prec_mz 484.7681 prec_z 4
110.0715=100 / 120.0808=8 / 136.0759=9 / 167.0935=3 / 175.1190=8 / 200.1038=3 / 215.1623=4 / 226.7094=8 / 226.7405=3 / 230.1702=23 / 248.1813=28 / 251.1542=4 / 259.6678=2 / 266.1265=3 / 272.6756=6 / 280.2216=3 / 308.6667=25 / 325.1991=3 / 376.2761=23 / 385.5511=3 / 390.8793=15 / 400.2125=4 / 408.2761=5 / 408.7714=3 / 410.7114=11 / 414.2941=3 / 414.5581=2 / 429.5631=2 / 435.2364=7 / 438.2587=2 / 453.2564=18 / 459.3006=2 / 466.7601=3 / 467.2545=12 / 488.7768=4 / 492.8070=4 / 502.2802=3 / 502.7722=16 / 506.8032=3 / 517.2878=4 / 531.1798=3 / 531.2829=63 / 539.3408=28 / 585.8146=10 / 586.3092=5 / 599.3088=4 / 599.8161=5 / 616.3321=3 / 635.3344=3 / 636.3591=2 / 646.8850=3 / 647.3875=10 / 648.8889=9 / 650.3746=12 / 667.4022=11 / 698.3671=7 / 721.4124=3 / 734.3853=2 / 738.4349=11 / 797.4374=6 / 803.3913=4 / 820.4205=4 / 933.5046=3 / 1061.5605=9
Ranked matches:
1. (+229.16)-RDDFGIAGHAQYK(+229.16), 90%
Calculated monoisotopic mass: 1935.0368 Da
Precursor mass error: +3.3 ppm
Share of listed intensity explained: 67%
Bonds covered: 10 of 12
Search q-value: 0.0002
Measured neutral mass: 1935.043 Da
Ions assigned: 376.2761: y1, 539.3408: y2, 667.4022: y3, 738.4349: y4, 438.2587: y5^2, 466.7601: y6^2, 502.2802: y7^2, 251.1542: b2^2, 616.3321: b3, 308.6667: b3^2, 820.4205: b5, 410.7114: b5^2, 933.5046: b6, 467.2545: b6^2, 502.7722: b7^2, 1061.5605: b8, 531.2829: b8^2, 599.8161: b9^2, 400.2125: b9^3, 635.3344: b10^2, 650.3746: y3-NH3, 721.4124: y4-NH3, 599.3088: b3-NH3, 803.3913: b5-NH3, 200.1038: int(AQ), 266.1265: int(AGH), 110.0715: Imm-H, 120.0808: Imm-F, 136.0759: Imm-Y, 230.1702: tag ion

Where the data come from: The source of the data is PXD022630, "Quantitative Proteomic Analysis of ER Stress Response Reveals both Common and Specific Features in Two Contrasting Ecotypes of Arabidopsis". Sample species: Arabidopsis thaliana. Protease used: trypsin. The instrument was Q Exactive, and the fragmentation method was HCD.